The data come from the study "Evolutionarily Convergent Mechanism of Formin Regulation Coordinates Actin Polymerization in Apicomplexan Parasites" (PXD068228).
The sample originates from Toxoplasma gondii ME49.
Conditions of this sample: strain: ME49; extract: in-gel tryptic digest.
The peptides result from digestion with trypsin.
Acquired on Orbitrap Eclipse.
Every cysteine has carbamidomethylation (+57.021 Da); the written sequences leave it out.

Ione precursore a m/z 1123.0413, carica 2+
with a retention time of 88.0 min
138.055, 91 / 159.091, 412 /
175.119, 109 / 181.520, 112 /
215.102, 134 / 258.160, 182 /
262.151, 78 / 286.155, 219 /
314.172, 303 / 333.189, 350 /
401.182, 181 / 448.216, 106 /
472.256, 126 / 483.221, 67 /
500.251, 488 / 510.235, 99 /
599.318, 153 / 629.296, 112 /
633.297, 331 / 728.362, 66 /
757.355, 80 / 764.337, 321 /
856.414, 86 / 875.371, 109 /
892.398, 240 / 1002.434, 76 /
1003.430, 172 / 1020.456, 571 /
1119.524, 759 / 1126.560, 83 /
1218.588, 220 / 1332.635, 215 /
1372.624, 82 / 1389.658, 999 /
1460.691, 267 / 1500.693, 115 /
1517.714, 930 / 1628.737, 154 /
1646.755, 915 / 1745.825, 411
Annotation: y1 at 175.119, y2 at 262.151, y3 at 333.189, y4 at 448.216, y6 at 633.297, y7 at 764.337, y8 at 892.398, y9 at 1020.456, y10 at 1119.524, y11 at 1218.588, y12 at 1332.635, y13 at 1389.658, y14 at 1460.691, y15 at 1517.714, y16 at 1646.755, y17 at 1745.825, b2 at 215.102, b3 at 314.172, b4 at 500.251, b5 at 599.318, b6 at 728.362, b8 at 856.414, b11 at 1126.560, y8-NH3 at 875.371, y9-H2O at 1002.434, y9-NH3 at 1003.430, y13-NH3 at 1372.624, y15-NH3 at 1500.693, y16-H2O at 1628.737, a4 at 472.256, internal VW-CO at 258.160, internal VW at 286.155, internal DVW at 401.182, imm. W at 159.091
Best candidate: VDVWVEGAGNVVQQMGQDASR, 99%
Modifications: none
Elemental formula: C94H149N29O33S
Calculated mass: 2244.0593 Da
Intensity explained: 95%
Bond coverage: 18 of 20
Source protein: Uncharacterized protein (TGME49_309600, A0A125YR84)